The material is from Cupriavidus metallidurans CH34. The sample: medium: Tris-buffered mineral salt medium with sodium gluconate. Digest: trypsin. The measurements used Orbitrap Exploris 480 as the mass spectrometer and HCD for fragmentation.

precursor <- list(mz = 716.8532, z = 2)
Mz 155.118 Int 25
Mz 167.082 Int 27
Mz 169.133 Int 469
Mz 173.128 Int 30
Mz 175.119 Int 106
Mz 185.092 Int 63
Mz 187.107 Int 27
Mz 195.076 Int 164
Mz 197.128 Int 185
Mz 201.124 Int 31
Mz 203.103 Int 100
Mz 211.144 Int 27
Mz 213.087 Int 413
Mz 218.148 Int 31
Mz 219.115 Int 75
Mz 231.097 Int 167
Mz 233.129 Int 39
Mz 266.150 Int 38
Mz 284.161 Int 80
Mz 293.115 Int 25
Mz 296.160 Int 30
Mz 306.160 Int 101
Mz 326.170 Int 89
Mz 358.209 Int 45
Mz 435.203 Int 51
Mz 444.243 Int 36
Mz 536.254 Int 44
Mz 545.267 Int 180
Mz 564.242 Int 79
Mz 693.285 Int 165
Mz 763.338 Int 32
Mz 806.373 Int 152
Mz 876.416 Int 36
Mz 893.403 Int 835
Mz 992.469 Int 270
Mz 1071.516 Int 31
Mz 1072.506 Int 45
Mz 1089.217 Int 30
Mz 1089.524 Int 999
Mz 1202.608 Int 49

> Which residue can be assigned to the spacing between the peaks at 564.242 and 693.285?
Between the peaks lies a gap of 129.043, matching glutamate (E), for which the residue mass is 129.043.

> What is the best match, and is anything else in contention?
- ETLPVSLEEEMR (confidence 0.99)

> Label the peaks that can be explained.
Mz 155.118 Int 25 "?"
Mz 167.082 Int 27 "?"
Mz 169.133 Int 469 "int PV-CO"
Mz 173.128 Int 30 "int SL-CO"
Mz 175.119 Int 106 "y1"
Mz 185.092 Int 63 "?"
Mz 187.107 Int 27 "int VS"
Mz 195.076 Int 164 "?"
Mz 197.128 Int 185 "int PV"
Mz 201.124 Int 31 "int SL"
Mz 203.103 Int 100 "a2"
Mz 211.144 Int 27 "int LP"
Mz 213.087 Int 413 "b2-H2O"
Mz 218.148 Int 31 "?"
Mz 219.115 Int 75 "?"
Mz 231.097 Int 167 "b2"
Mz 233.129 Int 39 "?"
Mz 266.150 Int 38 "int PVS-H2O"
Mz 284.161 Int 80 "int PVS"
Mz 293.115 Int 25 "?"
Mz 296.160 Int 30 "?"
Mz 306.160 Int 101 "y2"
Mz 326.170 Int 89 "b3-H2O"
Mz 358.209 Int 45 "?"
Mz 435.203 Int 51 "y3"
Mz 444.243 Int 36 "?"
Mz 536.254 Int 44 "y9-H2O 2+"
Mz 545.267 Int 180 "y9 2+"
Mz 564.242 Int 79 "y4"
Mz 693.285 Int 165 "y5"
Mz 763.338 Int 32 "?"
Mz 806.373 Int 152 "y6"
Mz 876.416 Int 36 "?"
Mz 893.403 Int 835 "y7"
Mz 992.469 Int 270 "y8"
Mz 1071.516 Int 31 "y9-H2O"
Mz 1072.506 Int 45 "y9-NH3"
Mz 1089.217 Int 30 "?"
Mz 1089.524 Int 999 "y9"
Mz 1202.608 Int 49 "y10"

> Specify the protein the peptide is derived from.
DNA gyrase subunit A (gyrA, Q1LQH7), residues 7 to 18.